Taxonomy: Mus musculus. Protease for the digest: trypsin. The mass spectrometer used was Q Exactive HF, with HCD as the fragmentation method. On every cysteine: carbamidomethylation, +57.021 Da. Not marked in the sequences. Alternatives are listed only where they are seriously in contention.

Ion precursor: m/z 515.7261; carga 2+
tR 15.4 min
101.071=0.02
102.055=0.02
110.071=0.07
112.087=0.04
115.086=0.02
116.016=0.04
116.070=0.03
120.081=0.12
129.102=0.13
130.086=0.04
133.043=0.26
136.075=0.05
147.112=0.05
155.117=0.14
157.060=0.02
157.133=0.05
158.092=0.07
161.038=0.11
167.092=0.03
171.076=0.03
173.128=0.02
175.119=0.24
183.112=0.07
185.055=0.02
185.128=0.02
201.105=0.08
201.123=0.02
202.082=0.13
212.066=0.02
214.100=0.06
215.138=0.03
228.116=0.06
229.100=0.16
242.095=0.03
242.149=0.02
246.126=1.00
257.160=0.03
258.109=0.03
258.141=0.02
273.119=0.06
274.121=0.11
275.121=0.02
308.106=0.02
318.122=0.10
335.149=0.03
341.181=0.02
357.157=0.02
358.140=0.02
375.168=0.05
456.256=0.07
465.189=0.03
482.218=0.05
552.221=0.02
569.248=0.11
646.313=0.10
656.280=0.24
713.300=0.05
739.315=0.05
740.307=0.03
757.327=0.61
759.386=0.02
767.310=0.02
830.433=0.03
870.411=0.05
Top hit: CLTSSFCR
Est. probability: 99%
Elemental formula: C41H67N13O14S2 | Calculated mass: 1029.4372 Da | Error: +0.4 ppm | Cleavages seen: 7 of 7 | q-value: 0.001 | Protein's organism: Mus musculus | Residues whose order the peaks leave open: none
Ion assignments: imm. R-NH3 (112.09), imm. F (120.08), a1 (133.04), y1-NH3 (158.09), y1 (175.12), internal LT (215.14), a2 (246.13), b2 (274.12), internal FC (308.11), y2-NH3 (318.12), y2 (335.15), b3-H2O (357.16), b3 (375.17), y3-NH3 (465.19), y3 (482.22), y4-NH3 (552.22), y4 (569.25), y5 (656.28), y6-H2O (739.32), y6-NH3 (740.31), y6 (757.33), y7 (870.41)